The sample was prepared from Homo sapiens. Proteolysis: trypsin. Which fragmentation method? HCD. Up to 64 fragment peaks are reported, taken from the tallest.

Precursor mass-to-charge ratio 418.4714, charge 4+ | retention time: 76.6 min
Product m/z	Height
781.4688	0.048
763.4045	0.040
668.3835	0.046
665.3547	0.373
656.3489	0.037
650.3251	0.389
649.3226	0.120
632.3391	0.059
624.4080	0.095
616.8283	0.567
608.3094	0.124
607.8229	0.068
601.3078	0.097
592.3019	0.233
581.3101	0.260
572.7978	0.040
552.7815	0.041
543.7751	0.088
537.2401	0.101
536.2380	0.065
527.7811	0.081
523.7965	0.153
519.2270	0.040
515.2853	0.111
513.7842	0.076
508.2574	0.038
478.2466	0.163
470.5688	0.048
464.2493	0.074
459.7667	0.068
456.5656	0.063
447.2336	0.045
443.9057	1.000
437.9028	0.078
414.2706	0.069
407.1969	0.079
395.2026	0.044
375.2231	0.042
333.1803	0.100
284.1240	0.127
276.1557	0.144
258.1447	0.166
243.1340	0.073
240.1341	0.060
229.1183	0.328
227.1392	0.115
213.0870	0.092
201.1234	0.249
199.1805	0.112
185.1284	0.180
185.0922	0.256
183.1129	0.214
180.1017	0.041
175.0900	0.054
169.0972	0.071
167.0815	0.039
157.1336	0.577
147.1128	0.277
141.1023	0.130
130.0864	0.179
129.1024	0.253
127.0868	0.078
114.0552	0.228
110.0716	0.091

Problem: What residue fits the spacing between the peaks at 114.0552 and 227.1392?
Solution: Observed difference: 113.0840. Matching residue: leucine or isoleucine (L/I). Residue mass: 113.0841.

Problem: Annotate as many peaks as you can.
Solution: {"147.1128": "y(1) +K", "276.1557": "y(2) +E", "375.2231": "y(3) +V", "668.3835": "y(5) +RH", "781.4688": "y(6) +L", "459.7667": "y(7)++ +H", "523.7965": "y(8)++ +Q", "581.3101": "y(9)++ +D", "616.8283": "y(10)++ +A", "665.3547": "y(11)++ +P", "443.9057": "y(11)+++", "333.1803": "y(11)++++", "114.0552": "b(1) +[+42.0106]-A", "227.1392": "b(2) +L", "129.1024": "y(1)-H2O", "130.0864": "y(1)-NH3", "258.1447": "y(2)-H2O", "515.2853": "y(8)-NH3++", "572.7978": "y(9)-NH3++", "607.8229": "y(10)-H2O++", "608.3094": "y(10)-NH3++", "656.3489": "y(11)-H2O++", "141.1023": "internal PA-CO", "169.0972": "internal PA", "185.0922": "internal DP-CO", "201.1234": "internal LD-CO", "213.0870": "internal DP", "229.1183": "internal LD", "284.1240": "internal DPA", "110.0716": "imm. H"}

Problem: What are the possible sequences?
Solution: [+42.0106]-ALDPADQHLRHVEK (99%)